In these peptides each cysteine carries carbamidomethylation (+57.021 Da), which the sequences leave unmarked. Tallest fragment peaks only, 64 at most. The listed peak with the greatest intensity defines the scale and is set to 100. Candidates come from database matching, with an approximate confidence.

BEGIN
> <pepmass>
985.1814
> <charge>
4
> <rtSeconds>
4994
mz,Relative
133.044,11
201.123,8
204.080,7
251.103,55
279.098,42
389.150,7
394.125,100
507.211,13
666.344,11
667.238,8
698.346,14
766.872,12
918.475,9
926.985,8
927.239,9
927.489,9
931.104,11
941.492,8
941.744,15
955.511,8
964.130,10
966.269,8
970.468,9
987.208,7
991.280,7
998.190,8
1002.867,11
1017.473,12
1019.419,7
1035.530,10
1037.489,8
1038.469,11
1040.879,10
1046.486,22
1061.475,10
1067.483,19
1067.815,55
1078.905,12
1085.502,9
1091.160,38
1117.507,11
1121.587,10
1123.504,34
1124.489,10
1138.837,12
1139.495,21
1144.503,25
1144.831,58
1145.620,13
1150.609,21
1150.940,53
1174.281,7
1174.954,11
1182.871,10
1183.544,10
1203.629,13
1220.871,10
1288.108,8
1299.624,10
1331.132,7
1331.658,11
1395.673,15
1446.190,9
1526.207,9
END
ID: DYDLCASCYESGATTTRHTTDHPM[+15.9949]QCILTRVDF
Chance of being right: 90%
Alternatives: none found
PTMs: oxidation on M24; Molecular formula: C163H249N47O59S4; Theoretical neutral mass: 3936.6812 Da; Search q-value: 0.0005; Neutral mass: 3936.696 Da
Peak annotations:
y11: 1395.673
y11^2: 698.346
y12^2: 766.872
y23^2: 1331.132
y26^3: 1038.469
y27^3: 1067.483
y28^3: 1091.160
y29^3: 1144.503
b2: 279.098
b3: 394.125
b4: 507.211
b5: 667.238
y11-CH4SO^2: 666.344
a2: 251.103
internal-DLC: 389.150
imm. C(cam): 133.044
y27^3 M+1: 1067.815
y29^3 M+1: 1144.831

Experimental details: Cleavage enzyme: Asp-N. Spectra were acquired by HCD fragmentation; the instrument was Orbitrap Exploris 480.